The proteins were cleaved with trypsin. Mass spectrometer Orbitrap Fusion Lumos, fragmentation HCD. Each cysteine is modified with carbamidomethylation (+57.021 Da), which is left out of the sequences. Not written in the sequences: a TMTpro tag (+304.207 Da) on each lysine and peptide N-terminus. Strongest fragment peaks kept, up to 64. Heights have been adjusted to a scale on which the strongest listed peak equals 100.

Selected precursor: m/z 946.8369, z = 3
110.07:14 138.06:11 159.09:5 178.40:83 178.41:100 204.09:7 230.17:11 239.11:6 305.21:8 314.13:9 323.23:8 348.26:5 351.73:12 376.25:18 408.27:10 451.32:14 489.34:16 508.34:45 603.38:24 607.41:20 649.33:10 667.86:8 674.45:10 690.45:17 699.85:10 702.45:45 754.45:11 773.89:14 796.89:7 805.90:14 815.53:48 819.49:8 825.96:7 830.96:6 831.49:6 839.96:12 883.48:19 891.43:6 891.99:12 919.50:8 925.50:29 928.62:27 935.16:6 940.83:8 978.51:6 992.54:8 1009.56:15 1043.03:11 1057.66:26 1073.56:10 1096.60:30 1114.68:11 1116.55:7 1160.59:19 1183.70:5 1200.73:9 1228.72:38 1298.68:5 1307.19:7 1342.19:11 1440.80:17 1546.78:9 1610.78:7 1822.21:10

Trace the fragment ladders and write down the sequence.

The 3+ precursor ion, m/z 946.8369, has neutral mass 2837.489 Da.

y ions, from the C-terminus, starting at water plus a proton (19.018):
y1 451.32: +432.30 = K(+304.21)
y2 508.34: +57.02 = G
y3 607.41: +99.07 = V
y4 754.45: +147.04 = M(+15.99)
y5 883.48: +129.03 = E
y6 1073.56: +190.08 = W(+3.99)
y7 1160.59: +87.03 = S
y 1610.78: +450.19 = a gap (residues unknown)
Going from the last y ion to the whole peptide (MH+): 1227.72 = a gap (residues unknown)

b series, N-terminal residue first, counted from a proton (1.007):
b1 376.25: +375.24 = A with the terminal +304.21
b2 489.34: +113.09 = L/I
b3 603.38: +114.04 = N
b4 702.45: +99.07 = V
b5 815.53: +113.08 = L/I
b6 928.62: +113.09 = L/I
b7 1057.66: +129.04 = E
b8 1114.68: +57.02 = G
b9 1228.72: +114.04 = N
b11 1440.80: +212.08 = a gap that may be D + P (this step gives no order)

The complement of y 1160.59 lies 238.11 from b 1440.80: a gap that may be H + T (this step gives no order)

What the steps support is ALNVLLEGN(212.08 Da)(238.11 Da)SW(kyn)EM(ox)VGK; they leave the rest open. Read L as L or I.

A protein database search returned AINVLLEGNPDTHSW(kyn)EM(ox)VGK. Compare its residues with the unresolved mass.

- PD: calculated 212.080, observed 212.08
- TH: calculated 238.107, observed 238.11
Whole peptide: calculated 2837.488 Da, measured 2837.489.

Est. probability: 0.90
Peak identities: H immonium (110.07); W immonium (159.09); internal TH (239.11); tag ion (305.21); internal PDT (314.13); a1 (348.26); b1 (376.25); y1 (451.32); b2 (489.34); y2 (508.34); b3 (603.38); y3 (607.41); y8++ (649.33); y9-CH4SO++ (667.86); a4 (674.45); y4-CH4SO (690.45); y9++ (699.85); b4 (702.45); y4 (754.45); y11-CH4SO++ (773.89); y11-H2O++ (796.89); y11++ (805.90); b5 (815.53); y5-CH4SO (819.49); b13-H2O++ (830.96); b13++ (839.96); y5 (883.48); y13++ (891.43); p-CH4SO+++ (925.50); b6 (928.62); p-H2O+++ (940.83); b15++ (978.51); y6-CH4SO (1009.56); b16++ (1043.03); b7 (1057.66); y6 (1073.56); y7-CH4SO (1096.60); b8 (1114.68); b17++ (1116.55); y7 (1160.59); a9 (1200.73); b9 (1228.72); b11 (1440.80); y11-CH4SO (1546.78); y11 (1610.78)